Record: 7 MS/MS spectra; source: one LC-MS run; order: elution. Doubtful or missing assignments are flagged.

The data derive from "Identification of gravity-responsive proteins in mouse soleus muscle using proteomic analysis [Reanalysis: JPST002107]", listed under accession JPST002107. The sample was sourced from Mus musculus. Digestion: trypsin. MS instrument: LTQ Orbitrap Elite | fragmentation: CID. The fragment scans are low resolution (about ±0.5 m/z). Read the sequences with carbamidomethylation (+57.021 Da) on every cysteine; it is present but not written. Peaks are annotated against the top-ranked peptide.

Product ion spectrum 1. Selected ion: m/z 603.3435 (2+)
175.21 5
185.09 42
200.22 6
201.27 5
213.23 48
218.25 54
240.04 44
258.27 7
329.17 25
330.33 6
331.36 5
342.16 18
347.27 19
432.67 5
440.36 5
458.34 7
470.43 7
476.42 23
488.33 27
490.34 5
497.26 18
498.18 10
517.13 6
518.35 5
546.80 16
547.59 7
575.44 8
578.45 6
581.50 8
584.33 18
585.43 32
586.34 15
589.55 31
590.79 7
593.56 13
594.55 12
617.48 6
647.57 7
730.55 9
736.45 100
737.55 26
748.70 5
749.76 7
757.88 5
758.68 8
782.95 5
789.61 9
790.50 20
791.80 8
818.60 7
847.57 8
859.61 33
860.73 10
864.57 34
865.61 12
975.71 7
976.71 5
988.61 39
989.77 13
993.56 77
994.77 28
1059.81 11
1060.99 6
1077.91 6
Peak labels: y2+ +AK at 218.25, y3+ +E at 347.27, y4+ +E at 476.42, y5+ +L at 589.55, y6+ +F at 736.45, y7+ +K at 864.57, y8+ +E at 993.56, y8++ at 497.26, y9++ +V at 546.80, b2+ +LV at 213.23, b3+ +E at 342.16, b4+ +K at 470.43, b5+ +F at 617.48, b6+ +L at 730.55, b7+ +E at 859.61, b8+ +E at 988.61, y2-H2O+ at 200.22, y3-H2O+ at 329.17, y4-H2O+ at 458.34, y7-NH3+ at 847.57, y8-H2O+ at 975.71, y8-H2O++ at 488.33, a2+ at 185.09, y6+ iso1 at 737.55, b7+ iso1 at 860.73, y7+ iso1 at 865.61, y8-H2O+ iso1 at 976.71, b8+ iso1 at 989.77
Assignment: LVEKFLEEAK
Certainty: 99%

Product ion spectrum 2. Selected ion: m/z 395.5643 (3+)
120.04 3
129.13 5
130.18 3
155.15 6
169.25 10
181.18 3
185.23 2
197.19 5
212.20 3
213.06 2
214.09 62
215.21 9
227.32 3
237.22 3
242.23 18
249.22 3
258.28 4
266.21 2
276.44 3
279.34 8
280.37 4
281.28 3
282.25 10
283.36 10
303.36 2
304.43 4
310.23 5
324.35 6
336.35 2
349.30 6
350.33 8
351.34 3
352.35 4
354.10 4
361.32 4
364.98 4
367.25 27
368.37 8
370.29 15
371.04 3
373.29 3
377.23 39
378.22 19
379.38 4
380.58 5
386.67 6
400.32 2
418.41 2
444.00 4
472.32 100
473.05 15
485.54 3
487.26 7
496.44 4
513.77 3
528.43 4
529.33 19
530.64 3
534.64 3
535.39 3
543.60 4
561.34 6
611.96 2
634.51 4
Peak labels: b7++ at 370.29
Assignment: QEKAKGPVATR
Certainty: 35%

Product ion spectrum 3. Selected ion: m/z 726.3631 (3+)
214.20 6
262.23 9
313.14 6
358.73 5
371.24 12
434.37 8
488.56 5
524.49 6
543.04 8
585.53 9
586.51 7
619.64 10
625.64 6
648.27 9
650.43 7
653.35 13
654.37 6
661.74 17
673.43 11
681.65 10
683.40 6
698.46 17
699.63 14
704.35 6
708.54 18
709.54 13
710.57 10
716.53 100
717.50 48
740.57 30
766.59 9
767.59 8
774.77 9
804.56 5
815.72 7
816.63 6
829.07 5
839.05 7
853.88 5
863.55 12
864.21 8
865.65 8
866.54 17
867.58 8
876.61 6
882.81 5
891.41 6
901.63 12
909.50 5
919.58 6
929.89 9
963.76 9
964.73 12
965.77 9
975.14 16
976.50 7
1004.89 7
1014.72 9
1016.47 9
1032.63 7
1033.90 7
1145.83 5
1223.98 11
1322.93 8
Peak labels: y3+ +WTK at 434.37, y5+ +GK at 619.64, y6+ +P at 716.53, y7+ +V at 815.72, y8+ +N at 929.89, y10+ +SE at 1145.83, y13++ +CEI at 774.77, y16++ +CLK at 975.14, b7+ at 919.58, b8+ +I at 1032.63, b17++ at 1016.47, b3-H2O+ at 371.24, b7-H2O+ at 901.63, b8-H2O+ at 1014.72, b15-H2O++ at 863.55, y6+ iso1 at 717.50
Assignment: EVCLKCEISENVPGKWTK
Certainty: 99%

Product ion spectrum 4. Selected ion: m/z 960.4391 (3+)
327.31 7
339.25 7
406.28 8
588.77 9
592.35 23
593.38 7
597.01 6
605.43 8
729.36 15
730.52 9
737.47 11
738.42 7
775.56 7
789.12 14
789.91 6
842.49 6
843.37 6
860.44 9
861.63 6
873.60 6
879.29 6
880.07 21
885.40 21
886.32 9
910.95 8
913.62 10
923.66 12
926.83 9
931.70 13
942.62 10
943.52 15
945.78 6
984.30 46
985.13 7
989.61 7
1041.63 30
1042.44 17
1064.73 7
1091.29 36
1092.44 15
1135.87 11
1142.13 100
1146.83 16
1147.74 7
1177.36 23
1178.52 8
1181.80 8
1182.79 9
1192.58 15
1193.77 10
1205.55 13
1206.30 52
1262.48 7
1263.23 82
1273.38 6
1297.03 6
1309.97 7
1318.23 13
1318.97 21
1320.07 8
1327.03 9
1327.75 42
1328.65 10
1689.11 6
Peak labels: y3+ +ACR at 406.28, y4+ +W at 592.35, y5+ +H at 729.36, y6+ +M at 860.44, y7+ +A at 931.70, y9+ +CT at 1192.58, y9++ at 597.01, y12++ +RLD at 789.12, y15++ +FQD at 984.30, y16++ +D at 1041.63, y17++ +V at 1091.29, y19++ +AT at 1177.36, y20++ +G at 1205.55, y21++ +N at 1262.48, y22++ +E at 1327.03, b9+ at 913.62, b22++ at 1273.38, y22-H2O++ at 1318.23, b20-H2O++ at 1135.87, y22+++ or a9+ at 885.40, y4+ iso1 at 593.38, y6+ iso1 at 861.63, y9+ iso1 at 1193.77
Assignment: LLENGATVDFQDRLDCTAMHWACR
Certainty: 99%

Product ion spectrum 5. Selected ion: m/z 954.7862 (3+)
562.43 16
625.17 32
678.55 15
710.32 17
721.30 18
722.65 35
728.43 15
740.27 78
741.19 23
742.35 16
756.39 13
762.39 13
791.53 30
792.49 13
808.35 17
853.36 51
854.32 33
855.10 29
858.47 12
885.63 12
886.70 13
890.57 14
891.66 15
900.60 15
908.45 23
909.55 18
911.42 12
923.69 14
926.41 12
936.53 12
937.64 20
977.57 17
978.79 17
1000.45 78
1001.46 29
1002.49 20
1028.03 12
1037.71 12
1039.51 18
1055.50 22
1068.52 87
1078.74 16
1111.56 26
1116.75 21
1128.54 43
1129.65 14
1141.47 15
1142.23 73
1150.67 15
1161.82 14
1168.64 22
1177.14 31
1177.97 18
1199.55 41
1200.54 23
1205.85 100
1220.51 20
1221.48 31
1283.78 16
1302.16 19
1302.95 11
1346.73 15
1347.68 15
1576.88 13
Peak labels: y6+ at 678.55, y7+ +L at 791.53, y8+ +W at 977.57, y9+ +T at 1078.74, y18++ at 1039.51, y19++ +G at 1068.52, y20++ +F at 1141.47, y21++ +A at 1177.14, y22++ +S at 1220.51, b7+ at 728.43, b12+ at 1199.55, b7-H2O+ at 710.32, y23++ or b24++ at 1302.16, y7+ iso1 at 792.49, b12+ iso1 at 1200.54
Assignment: DGSYSAFGDQNGEREGNTWLTAFVLK
Certainty: 99%

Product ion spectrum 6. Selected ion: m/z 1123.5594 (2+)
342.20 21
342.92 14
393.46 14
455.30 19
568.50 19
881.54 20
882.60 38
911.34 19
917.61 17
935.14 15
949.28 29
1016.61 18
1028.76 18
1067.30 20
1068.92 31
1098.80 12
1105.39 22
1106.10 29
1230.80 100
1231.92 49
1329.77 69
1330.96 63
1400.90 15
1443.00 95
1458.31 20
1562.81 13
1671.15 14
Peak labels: y7+ at 881.54, y8+ +F at 1028.76, y10+ +TT at 1230.80, y11+ +V at 1329.77, y12+ +I at 1443.00, y14+ +DI at 1671.15, y16++ +PE at 949.28, b8+ at 917.61, b9+ +V at 1016.61, y10+ iso1 at 1231.92, y11+ iso1 at 1330.96
Assignment: DFSPEDIIVTTFNNHIEVR
Certainty: 90%

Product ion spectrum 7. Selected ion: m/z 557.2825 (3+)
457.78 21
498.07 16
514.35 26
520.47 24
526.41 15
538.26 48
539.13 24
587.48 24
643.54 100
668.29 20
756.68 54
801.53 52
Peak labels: y4+ at 643.54, y5+ +I at 756.68, b5+ at 587.48, b7+ +VD at 801.53, b8++ +L at 457.78, b9++ +I at 514.35
Assignment: CSEPLVDLIYFWK
Certainty: 90%